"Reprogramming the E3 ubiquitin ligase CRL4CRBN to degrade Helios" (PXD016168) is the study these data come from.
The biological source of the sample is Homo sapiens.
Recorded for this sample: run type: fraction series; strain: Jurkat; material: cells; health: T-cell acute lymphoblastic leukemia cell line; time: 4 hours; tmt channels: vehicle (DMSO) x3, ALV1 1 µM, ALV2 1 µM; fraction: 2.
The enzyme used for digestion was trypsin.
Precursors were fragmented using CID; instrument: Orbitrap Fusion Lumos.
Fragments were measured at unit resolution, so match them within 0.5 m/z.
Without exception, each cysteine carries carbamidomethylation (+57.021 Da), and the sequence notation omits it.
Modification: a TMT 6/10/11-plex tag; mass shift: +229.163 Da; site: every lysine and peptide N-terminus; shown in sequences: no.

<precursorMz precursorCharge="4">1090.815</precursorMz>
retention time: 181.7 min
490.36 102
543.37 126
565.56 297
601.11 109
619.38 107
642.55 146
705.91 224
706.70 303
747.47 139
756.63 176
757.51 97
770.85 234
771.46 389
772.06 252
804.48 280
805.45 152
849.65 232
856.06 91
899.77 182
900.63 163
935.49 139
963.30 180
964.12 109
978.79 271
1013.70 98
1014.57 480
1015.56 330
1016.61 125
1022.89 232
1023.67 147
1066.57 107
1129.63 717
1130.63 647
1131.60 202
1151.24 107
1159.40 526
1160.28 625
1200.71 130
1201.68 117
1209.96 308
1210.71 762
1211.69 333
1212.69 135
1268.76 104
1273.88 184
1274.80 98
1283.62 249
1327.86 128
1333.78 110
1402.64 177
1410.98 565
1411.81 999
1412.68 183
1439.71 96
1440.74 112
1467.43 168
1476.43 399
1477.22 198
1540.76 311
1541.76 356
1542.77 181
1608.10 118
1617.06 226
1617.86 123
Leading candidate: TLVVQDEPVGGDTPASFTPYSTATGQTPLAPEVGGAENK (prob. 99%)
PTMs: only the fixed ones; Formula: C186[13C]8H305N45[15N]2O66; Share of listed intensity explained: 57%; Backbone bonds with an ion: 18 of 38; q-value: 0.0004; Protein's organism: Homo sapiens; Measured neutral mass: 4359.231 Da
Matched peaks:
a12: 1411.81
b9: 1210.71
y9: 1129.63
y9 iso1: 1130.63
y26++: 1410.98
y21++: 1159.40
b7: 1014.57
b13 iso1: 1541.76
b9 iso1: 1211.69
b7 iso1: 1015.56
b13: 1540.76
y22++: 1209.96
y9++: 565.56
y6: 804.48
y23++: 1283.62
y12++: 705.91
y16++: 899.77
y13++: 756.63
y6 iso1: 805.45
b4: 642.55
y5: 747.47
y10: 1200.71
b3: 543.37
y10 iso1: 1201.68
y10++: 601.11
y3: 619.38
y2: 490.36
b12: 1439.71